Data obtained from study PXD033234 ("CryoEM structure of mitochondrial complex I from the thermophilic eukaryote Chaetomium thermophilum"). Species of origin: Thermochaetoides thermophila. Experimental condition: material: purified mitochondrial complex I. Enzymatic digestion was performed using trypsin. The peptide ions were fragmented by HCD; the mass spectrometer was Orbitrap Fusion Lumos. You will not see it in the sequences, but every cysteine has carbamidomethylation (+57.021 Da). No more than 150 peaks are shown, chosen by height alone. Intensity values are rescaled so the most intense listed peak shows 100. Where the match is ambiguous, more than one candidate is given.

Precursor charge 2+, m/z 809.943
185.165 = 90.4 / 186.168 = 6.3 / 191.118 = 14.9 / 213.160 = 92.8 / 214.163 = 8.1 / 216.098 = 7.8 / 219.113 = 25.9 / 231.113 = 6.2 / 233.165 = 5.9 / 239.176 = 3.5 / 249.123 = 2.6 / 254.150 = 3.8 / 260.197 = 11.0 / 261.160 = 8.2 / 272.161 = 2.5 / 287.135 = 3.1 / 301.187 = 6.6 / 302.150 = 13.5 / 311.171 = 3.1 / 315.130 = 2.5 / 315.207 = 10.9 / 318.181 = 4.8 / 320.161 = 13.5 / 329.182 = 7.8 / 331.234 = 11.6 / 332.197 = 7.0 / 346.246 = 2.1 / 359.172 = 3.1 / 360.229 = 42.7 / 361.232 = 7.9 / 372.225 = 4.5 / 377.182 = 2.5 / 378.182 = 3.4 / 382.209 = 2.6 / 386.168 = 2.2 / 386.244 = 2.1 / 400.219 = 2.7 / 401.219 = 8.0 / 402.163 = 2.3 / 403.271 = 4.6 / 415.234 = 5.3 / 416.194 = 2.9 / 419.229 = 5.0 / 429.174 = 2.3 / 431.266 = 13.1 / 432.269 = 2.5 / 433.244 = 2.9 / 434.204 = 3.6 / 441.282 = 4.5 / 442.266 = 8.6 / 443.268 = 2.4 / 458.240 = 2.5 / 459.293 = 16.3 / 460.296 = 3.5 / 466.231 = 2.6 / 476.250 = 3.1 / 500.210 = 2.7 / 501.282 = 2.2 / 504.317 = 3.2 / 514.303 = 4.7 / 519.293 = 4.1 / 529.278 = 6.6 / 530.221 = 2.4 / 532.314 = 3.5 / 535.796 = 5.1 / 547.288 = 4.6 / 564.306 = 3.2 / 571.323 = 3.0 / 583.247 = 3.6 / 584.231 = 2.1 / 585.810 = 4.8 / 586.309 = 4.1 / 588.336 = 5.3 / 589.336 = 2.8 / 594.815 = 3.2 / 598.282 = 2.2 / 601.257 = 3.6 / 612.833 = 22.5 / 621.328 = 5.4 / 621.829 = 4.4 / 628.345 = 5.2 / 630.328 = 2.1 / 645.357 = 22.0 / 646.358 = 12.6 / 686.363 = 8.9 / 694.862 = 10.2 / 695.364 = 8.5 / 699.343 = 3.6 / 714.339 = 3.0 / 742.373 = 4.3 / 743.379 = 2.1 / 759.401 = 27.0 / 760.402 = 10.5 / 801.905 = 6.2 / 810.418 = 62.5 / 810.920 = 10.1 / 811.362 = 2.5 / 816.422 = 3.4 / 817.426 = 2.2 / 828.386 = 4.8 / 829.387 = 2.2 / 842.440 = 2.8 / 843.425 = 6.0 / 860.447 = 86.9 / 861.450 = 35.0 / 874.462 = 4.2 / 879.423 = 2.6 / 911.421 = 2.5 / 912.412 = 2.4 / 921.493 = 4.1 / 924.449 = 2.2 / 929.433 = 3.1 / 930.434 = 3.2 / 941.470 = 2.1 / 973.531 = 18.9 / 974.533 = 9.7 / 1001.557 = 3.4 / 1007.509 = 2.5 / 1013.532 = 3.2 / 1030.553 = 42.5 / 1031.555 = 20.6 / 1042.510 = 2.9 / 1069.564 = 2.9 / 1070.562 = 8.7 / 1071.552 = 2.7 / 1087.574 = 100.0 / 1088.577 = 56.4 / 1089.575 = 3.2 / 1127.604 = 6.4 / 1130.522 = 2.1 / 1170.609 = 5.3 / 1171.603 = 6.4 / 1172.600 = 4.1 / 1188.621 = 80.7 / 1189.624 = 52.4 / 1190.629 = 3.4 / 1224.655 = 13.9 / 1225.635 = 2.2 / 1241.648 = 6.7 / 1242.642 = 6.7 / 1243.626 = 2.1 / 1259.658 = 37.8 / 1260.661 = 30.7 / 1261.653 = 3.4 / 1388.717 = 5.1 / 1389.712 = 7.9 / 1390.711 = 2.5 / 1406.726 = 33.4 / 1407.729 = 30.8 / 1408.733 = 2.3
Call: VIFATGGITNGEQALK (prob. 99%)
PTMs: none
Elemental formula: C72H119N19O23
Matched intensity: 79%
Bond coverage: 13 of 15
Taxon: Chaetomium thermophilum
Neutral mass: 1617.871 Da
Labelled peaks:
| m/z | ion |
|---|---|
| 260.197 | y2 |
| 331.234 | y3 |
| 459.293 | y4 |
| 588.336 | y5 |
| 645.357 | y6 |
| 759.401 | y7 |
| 860.447 | y8 |
| 973.531 | y9 |
| 1030.553 | y10 |
| 1087.574 | y11 |
| 1188.621 | y12 |
| 594.815 | y12^2 |
| 1259.658 | y13 |
| 630.328 | y13^2 |
| 1406.726 | y14 |
| 213.160 | b2 |
| 360.229 | b3 |
| 431.266 | b4 |
| 532.314 | b5 |
| 441.282 | y4-H2O |
| 442.266 | y4-NH3 |
| 742.373 | y7-NH3 |
| 842.440 | y8-H2O |
| 843.425 | y8-NH3 |
| 1069.564 | y11-H2O |
| 1170.609 | y12-H2O |
| 1171.603 | y12-NH3 |
| 585.810 | y12-H2O^2 |
| 1241.648 | y13-H2O |
| 1242.642 | y13-NH3 |
| 621.328 | y13-H2O^2 |
| 1388.717 | y14-H2O |
| 1389.712 | y14-NH3 |
| 694.862 | y14-H2O^2 |
| 514.303 | b5-H2O |
| 571.323 | b6-H2O |
| 628.345 | b7-H2O |
| 185.165 | a2 |
| 403.271 | a4 |
| 504.317 | a5 |
| 191.118 | internal FA-CO |
| 216.098 | internal TN |
| 219.113 | internal FA |
| 233.165 | internal IF-CO |
| 254.150 | internal GIT-H2O |
| 261.160 | internal IF |
| 272.161 | internal GIT |
| 287.135 | internal ATGG |
| 302.150 | internal FAT-H2O |
| 311.171 | internal ITN-H2O |
| 315.130 | internal GEQ |
| 320.161 | internal FAT |
| 329.182 | internal ITN |
| 332.197 | internal IFA |
| 377.182 | internal FATG |
| 386.168 | internal GEQA |
| 402.163 | internal TNGE |
| 429.174 | internal NGEQ |
| 433.244 | internal IFAT |
| 186.168 | a2 isotope |
| 214.163 | b2 isotope |
| 361.232 | b3 isotope |
| 432.269 | b4 isotope |
| 443.268 | y4-NH3 isotope |
| 460.296 | y4 isotope |
| 586.309 | y12-H2O^2 isotope |
| 589.336 | y5 isotope |
| 621.829 | y13-H2O^2 isotope |
| 646.358 | y6 isotope |
| 695.364 | y14-H2O^2 isotope |
| 743.379 | y7-NH3 isotope |
| 760.402 | y7 isotope |
| 861.450 | y8 isotope |
| 974.533 | y9 isotope |
| 1031.555 | y10 isotope |
| 1088.577 | y11 isotope |
| 1089.575 | y11 2nd isotope |
| 1172.600 | y12-NH3 isotope |
| 1189.624 | y12 isotope |
| 1190.629 | y12 2nd isotope |
| 1260.661 | y13 isotope |
| 1261.653 | y13 2nd isotope |
| 1390.711 | y14-NH3 isotope |
| 1407.729 | y14 isotope |
| 1408.733 | y14 2nd isotope |